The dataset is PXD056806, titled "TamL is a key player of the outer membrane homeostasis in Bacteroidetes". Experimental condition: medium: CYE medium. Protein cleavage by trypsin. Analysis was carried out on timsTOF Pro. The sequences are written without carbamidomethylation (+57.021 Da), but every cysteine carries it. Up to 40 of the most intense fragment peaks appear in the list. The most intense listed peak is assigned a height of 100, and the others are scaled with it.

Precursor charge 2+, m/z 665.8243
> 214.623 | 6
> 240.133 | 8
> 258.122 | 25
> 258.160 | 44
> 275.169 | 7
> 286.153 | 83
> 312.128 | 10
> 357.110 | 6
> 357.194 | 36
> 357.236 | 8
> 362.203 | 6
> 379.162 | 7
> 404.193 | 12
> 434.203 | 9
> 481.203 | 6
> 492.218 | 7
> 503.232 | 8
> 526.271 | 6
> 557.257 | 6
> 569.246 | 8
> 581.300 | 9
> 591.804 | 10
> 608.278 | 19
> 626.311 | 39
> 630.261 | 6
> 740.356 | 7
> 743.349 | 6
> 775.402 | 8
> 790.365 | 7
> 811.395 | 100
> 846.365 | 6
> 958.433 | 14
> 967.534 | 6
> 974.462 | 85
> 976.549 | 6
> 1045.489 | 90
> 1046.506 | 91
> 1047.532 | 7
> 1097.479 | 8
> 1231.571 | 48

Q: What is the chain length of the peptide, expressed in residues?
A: Number of residues: 11.

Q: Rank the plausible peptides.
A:
- VWAYANTYSQK (confidence 99%)

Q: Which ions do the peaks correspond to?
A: int. WA at 258.122; a2 at 258.160; y2 at 275.169; b2 at 286.153; b3 at 357.194; y3 at 362.203; int. NTY at 379.162; y5 at 626.311; y6 at 740.356; y7 at 811.395; y8 at 974.462; y9 at 1045.489; y10 at 1231.571

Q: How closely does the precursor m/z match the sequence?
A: -1.0 ppm, based on a calculated m/z of 665.8250.

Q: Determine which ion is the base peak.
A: The peak at m/z 811.395 belongs to y7, i.e. the last 7 residues (ANTYSQK), charge 1+.